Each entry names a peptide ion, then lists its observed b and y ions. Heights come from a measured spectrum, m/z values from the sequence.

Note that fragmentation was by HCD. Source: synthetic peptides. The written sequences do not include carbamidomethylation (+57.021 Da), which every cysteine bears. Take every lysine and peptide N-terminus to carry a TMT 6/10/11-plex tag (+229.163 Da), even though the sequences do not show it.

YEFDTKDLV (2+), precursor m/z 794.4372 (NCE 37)
231.170	50	y2
393.234	290	b1
522.276	360	b2
621.842	100	b6^2
669.345	100	b3
679.356	999	b7^2
703.455	100	y4
735.898	130	b8^2
784.371	589	b4
804.503	400	y5
885.419	80	b5
919.530	100	y6
1066.598	120	y7
1195.641	130	y8

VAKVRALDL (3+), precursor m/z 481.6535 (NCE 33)
132.102	666	y1
247.129	832	y2
329.239	333	b1
379.270	999	b3^2
400.276	167	b2
428.805	832	b4^2
557.861	500	y8^2

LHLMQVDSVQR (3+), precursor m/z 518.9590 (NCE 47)
175.119	220	y1
240.660	200	b2^2
297.202	80	b3^2
303.178	60	y2
343.254	629	b1
402.246	40	y3
480.313	999	b2
489.278	330	y4
593.397	170	b3
604.305	150	y5
703.373	80	y6
724.438	40	b4
831.432	50	y7
962.472	30	y8

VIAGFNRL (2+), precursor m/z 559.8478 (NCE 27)
132.102	40	y1
288.203	40	y2
329.239	919	b1
442.323	330	b2
494.301	999	b7^2
513.360	320	b3
570.381	260	b4
606.336	180	y5
677.373	370	y6
717.450	260	b5
790.457	659	y7
831.493	120	b6

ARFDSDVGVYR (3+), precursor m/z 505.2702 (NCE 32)
175.119	260	y1
229.158	90	b2^2
297.174	10	y5^2
301.207	10	b1
302.692	10	b3^2
338.182	60	y2
360.206	999	b4^2
403.722	30	b5^2
437.251	40	y3
461.235	729	b6^2
494.272	420	y4
510.769	70	b7^2
539.280	390	b8^2
588.814	250	b9^2
593.341	400	y5
670.346	70	b10^2
708.367	60	y6
795.400	220	y7
910.427	20	y8
921.463	20	b6
1057.495	20	y9
1077.553	80	b8
1176.621	30	b9

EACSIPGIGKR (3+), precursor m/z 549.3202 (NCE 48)
175.119	689	y1
295.203	30	y3^2
351.745	50	y4^2
359.213	909	b1
380.256	30	y5^2
428.782	410	y6^2
430.250	779	b2
485.324	40	y7^2
528.840	20	y8^2
589.398	70	y3
590.281	999	b3
608.855	40	y9^2
644.374	70	y10^2
677.313	869	b4
736.421	30	b10^2
759.504	100	y5
790.397	170	b5
856.557	619	y6
944.471	50	b7
969.641	30	y7
1056.673	70	y8
1287.740	20	y10

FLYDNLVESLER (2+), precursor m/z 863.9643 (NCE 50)
175.119	869	y1
304.162	100	y2
377.239	999	b1
417.246	60	y3
490.323	559	b2
504.278	200	y4
619.307	30	y10^2
633.320	30	y5
653.386	190	b3
732.389	30	y6
768.413	879	b4
845.473	20	y7
882.456	490	b5
959.516	80	y8
995.540	60	b6

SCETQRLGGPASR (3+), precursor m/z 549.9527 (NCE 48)
175.119	999	y1
215.624	80	y4^2
262.151	130	y2
317.202	330	b1
333.188	110	y3
407.238	30	y8^2
430.241	190	y4
471.267	40	y9^2
477.233	549	b2
487.262	240	y5
496.245	120	b6^2
521.791	90	y10^2
552.787	20	b7^2
581.298	110	b8^2
586.313	30	y11^2
606.275	519	b3
609.809	420	b9^2
657.368	440	y7
666.328	20	y12^2
693.854	10	b11^2
707.323	190	b4
737.370	50	b12^2
835.382	100	b5

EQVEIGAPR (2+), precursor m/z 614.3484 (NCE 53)
175.119	724	y1
272.172	405	y2
343.209	72	y3
359.213	796	b1
400.230	130	y4
487.271	999	b2
513.314	159	y5
586.340	362	b3
642.357	29	y6
715.382	449	b4
741.425	29	y7
828.466	29	b5
869.484	14	y8
885.488	43	b6

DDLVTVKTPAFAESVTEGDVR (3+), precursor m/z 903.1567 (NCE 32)
175.119	120	y1
274.187	999	y2
345.197	80	b1
446.236	80	y4
460.224	210	b2
573.308	70	b3
615.379	230	b7^2
665.903	310	b8^2
672.377	90	b4
676.326	30	y6
689.336	10	y13^2
749.948	100	b10^2
773.424	50	b5
775.394	10	y7
823.482	80	b11^2
859.000	50	b12^2
862.427	50	y8
872.493	40	b6
918.489	40	y15^2
923.522	80	b13^2
967.038	40	b14^2
968.023	40	y16^2
991.469	20	y9
1016.572	40	b15^2
1018.547	40	y17^2
1062.506	30	y10
1067.096	20	b16^2
1068.081	30	y18^2
1124.623	50	y19^2
1131.617	30	b17^2
1182.136	20	y20^2
1209.575	30	y11
1217.641	190	b19^2
1267.176	10	b20^2
1330.798	10	b8
1377.664	80	y13
1478.712	30	y14